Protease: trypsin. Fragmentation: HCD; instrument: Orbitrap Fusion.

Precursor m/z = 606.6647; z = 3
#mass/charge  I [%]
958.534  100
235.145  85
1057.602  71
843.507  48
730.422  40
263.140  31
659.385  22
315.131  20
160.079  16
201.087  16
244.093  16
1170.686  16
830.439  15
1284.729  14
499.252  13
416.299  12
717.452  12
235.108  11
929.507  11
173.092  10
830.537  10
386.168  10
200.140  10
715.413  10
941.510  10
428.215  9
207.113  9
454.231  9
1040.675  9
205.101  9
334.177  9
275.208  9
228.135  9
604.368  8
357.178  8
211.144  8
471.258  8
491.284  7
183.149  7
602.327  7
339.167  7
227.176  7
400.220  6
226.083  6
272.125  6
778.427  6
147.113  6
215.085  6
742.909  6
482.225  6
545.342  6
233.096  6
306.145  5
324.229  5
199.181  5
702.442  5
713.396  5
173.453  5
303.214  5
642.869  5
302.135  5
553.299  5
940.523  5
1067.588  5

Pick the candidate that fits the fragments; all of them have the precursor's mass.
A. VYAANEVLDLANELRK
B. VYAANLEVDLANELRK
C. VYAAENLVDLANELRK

Which one? C, VYAAENLVDLANELRK.

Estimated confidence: high, 99%
Identified fragments: y1 = 147.113, y2 = 303.214, y3 = 416.299, y4 = 545.342, y5 = 659.385, y6 = 730.422, y7 = 843.507, y8 = 958.534, y9 = 1057.602, y10 = 1170.686, y11 = 1284.729, y11^2 = 642.869, y13^2 = 742.909, y14^2 = 778.427, b2 = 263.140, b3 = 334.177, y3-NH3^2 = 200.140, y6-NH3 = 713.396, y8-H2O = 940.523, y8-NH3 = 941.510, y8-NH3^2 = 471.258, a2 = 235.145, internal AE-CO = 173.092, internal AE = 201.087, internal YA-CO = 207.113, internal EN-H2O = 226.083, internal NL = 228.135, internal YA = 235.108, internal EN = 244.093, internal AAE = 272.125, internal YAA = 306.145, internal AEN = 315.131, internal ENL-H2O = 339.167, internal ENL = 357.178, internal AAEN = 386.168, internal AENL = 428.215